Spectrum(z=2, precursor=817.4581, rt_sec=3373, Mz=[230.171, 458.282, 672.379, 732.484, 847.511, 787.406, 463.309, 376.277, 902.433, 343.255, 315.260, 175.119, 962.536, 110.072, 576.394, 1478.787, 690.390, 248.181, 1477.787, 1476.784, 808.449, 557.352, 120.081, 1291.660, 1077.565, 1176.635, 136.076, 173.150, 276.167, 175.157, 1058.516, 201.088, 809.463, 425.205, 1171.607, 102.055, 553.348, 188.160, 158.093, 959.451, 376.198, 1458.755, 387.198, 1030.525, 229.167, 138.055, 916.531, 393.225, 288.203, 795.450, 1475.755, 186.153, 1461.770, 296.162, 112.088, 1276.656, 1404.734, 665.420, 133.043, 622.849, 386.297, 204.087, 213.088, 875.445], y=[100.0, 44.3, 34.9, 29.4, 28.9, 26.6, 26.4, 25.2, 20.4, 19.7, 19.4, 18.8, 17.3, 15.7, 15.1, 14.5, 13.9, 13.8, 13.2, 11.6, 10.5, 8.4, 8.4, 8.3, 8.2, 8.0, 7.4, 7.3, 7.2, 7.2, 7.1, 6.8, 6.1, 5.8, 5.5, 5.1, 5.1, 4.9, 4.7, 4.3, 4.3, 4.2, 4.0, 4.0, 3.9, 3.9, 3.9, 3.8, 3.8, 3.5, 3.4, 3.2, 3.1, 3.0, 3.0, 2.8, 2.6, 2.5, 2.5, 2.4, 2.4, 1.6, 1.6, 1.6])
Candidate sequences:
#1 (tmt)-IDVDN(deam)DGVISK(tmt), probability 0.99
Modifications: a TMT 6/10/11-plex tag on the N-terminus, deamidation on N5 and a TMT 6/10/11-plex tag on K11
Formula: C65[13C]8H122N14[15N]2O25
Theoretical neutral mass: 1632.8976 Da
Precursor mass error: +2.5 ppm
Bonds covered: 10 of 10
Species: Oreochromis niloticus
Neutral mass: 1632.902 Da
Stretches of unproven order: none
Fragment annotation: 230.17: whole tag, 315.26: a1, 343.26: b1, 376.28: y1, 458.28: b2, 463.31: y2, 557.35: b3, 576.39: y3, 672.38: b4, 732.48: y5, 787.41: b5, 808.45: prec-H2O++, 847.51: y6, 902.43: b6, 959.45: b7, 962.54: y7, 1030.53: a8, 1058.52: b8, 1077.57: y8, 1171.61: b9, 1176.64: y9, 1291.66: y10

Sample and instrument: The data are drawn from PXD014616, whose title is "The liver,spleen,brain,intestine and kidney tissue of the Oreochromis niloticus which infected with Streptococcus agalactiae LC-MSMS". Organism: Oreochromis niloticus niloticus. Recorded for this sample: fraction: 5. The enzyme used for digestion was trypsin. Mass spectrometer: Q Exactive. Fragmentation method: HCD.